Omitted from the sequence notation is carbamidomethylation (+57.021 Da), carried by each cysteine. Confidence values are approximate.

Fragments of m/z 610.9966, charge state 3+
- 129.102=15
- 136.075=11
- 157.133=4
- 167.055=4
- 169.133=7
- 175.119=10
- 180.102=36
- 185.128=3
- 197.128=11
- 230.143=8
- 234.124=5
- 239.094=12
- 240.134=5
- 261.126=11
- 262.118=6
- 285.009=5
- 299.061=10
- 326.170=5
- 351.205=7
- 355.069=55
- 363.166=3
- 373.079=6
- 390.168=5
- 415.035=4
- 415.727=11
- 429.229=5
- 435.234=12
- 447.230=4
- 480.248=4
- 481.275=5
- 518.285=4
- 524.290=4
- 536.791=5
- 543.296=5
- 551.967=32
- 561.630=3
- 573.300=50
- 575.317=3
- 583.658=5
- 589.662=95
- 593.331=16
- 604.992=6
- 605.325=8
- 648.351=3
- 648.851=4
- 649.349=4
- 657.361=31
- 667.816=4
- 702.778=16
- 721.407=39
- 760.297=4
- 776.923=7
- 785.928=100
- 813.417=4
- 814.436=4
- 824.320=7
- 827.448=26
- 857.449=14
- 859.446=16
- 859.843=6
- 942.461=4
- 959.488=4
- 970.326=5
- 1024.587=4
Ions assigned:
y_1: 175.119
y_3++: 230.143
y_5++: 351.205
y_6++: 415.727
y_7: 959.488
y_7++: 480.248
y_8++: 536.791
y_9++: 593.331
y_10++: 657.361
y_11++: 721.407
y_11+++: 481.275
y_12++: 785.928
y_12+++: 524.290
y_13++: 859.446
y_13+++: 573.300
b_2: 261.126
b_3: 390.168
y_6-NH3: 813.417
y_7-NH3: 942.461
y_10-H2O++: 648.351
y_10-NH3++: 648.851
y_12-H2O++: 776.923
y_13-CH4SO++: 827.448
b_2-CH4SO: 197.128
b_3-CH4SO: 326.170
parent-CH4SO+++: 589.662
parent-H2O+++: 604.992
parent-NH3+++: 605.325
y_10-NH3++ 13C: 649.349
Potential peptides:
1. IM(ox)EKQLLEELERQR (high)
Mods: oxidation on M2
Calculated mass: 1829.9669 Da
Precursor mass error: +0.6 ppm
Bonds covered: 11 of 13
From protein: Arginine and glutamate-rich protein 1 (ARGLU1, Q9NWB6)
Precursor neutral mass: 1829.968 Da
Order not shown by the fragments: L10-E11, R12-Q13

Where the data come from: The material is from Homo sapiens. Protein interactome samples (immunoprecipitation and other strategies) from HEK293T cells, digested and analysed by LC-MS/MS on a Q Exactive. Experimental condition: strain: HEK293T; material: cells. Digestion protease: trypsin. Fragment ions were generated by HCD.